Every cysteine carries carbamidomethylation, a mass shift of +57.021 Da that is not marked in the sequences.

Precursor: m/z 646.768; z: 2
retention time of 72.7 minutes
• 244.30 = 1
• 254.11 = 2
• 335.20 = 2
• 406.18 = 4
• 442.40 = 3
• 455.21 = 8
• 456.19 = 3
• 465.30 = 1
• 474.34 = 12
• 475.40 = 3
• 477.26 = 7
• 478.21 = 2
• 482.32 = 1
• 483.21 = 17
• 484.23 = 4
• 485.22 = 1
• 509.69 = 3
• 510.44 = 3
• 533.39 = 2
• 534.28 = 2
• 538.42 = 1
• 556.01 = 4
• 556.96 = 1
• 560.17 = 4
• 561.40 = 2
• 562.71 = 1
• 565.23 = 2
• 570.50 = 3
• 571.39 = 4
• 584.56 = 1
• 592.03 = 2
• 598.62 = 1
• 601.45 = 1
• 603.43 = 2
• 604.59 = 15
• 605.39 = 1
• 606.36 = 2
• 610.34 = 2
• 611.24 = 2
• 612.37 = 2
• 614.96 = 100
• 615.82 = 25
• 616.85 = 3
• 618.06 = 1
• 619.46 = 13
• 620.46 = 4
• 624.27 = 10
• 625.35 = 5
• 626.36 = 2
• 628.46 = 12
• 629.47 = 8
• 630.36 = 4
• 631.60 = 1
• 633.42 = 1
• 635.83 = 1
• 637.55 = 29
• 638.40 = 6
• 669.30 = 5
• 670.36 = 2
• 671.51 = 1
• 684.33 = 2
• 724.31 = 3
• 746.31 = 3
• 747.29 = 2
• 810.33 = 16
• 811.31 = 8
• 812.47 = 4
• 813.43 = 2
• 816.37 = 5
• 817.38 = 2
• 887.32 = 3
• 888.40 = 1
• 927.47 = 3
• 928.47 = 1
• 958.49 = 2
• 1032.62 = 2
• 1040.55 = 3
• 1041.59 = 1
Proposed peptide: [Gln->pyro-Glu]-QYAHWM[Oxidation]AACR
Confidence: almost certain
Modifications: cyclisation to pyroglutamate on the N-terminus and oxidation on M6
Cleavages seen: 7 of 9
Source protein: Fermitin family homolog 2 (FERMT2, Q96AC1)
Location: 463-472
Annotation: y(2) 335.20, y(3) 406.18, a(4) 455.21, y(7)^2+ 474.34, y(4) 477.26, y(4) isotope 478.21, b(4) 483.21, b(4) isotope 484.23, y(8)^2+ 509.69, y(5) 624.27, y(5) isotope 625.35, precursor-H2O^2+ 637.55, b(5) 669.30, b(5) isotope 670.36, y(6) 810.33, y(6) isotope 811.31, b(6) 816.37, b(6) isotope 817.38, b(7) 887.32, b(7) isotope 888.40

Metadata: The sample was prepared from Homo sapiens. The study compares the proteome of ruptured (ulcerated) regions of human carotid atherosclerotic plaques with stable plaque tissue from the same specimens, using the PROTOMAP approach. The sample: material: carotid atherosclerotic plaque tissue; clinical group: carotid atherosclerosis; method: SDS-PAGE in-gel tryptic digest, label-free LC-MS/MS; fraction: gel band 7. Protease: trypsin. Which fragmentation method? CID. Low-resolution MS/MS; allow 0.5 m/z on fragment masses.